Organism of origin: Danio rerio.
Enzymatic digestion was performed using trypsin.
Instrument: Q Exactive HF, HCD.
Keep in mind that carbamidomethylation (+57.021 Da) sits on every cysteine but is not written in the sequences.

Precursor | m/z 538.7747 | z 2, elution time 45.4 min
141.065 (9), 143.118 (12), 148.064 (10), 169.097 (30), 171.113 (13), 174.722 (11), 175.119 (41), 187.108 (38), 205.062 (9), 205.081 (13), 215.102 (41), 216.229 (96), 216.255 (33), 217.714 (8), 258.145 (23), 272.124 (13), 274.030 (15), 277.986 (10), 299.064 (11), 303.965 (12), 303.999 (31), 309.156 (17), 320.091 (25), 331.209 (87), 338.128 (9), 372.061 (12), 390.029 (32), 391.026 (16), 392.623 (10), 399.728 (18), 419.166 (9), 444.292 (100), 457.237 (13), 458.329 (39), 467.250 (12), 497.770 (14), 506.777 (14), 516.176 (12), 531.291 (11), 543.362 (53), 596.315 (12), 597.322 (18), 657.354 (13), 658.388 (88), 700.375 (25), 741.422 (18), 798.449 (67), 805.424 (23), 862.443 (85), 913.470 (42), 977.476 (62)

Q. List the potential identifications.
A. VDGM[Oxidation]DVLGVR (99%)

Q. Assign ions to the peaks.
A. 175.12 is y1, 331.21 is y3, 444.29 is y4, 543.36 is y5, 658.39 is y6, 805.42 is y7, 862.44 is y8, 977.48 is y9, 215.10 is b2, 272.12 is b3, 741.42 is y7-CH4SO, 798.45 is y8-CH4SO, 913.47 is y9-CH4SO, 516.18 is b5-H2O, 187.11 is a2, 506.78 is precursor-CH4SO++, 143.12 is internal LG-CO, 171.11 is internal LG, 320.09 is internal DGM[Oxidation]

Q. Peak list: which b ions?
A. b2 and b3.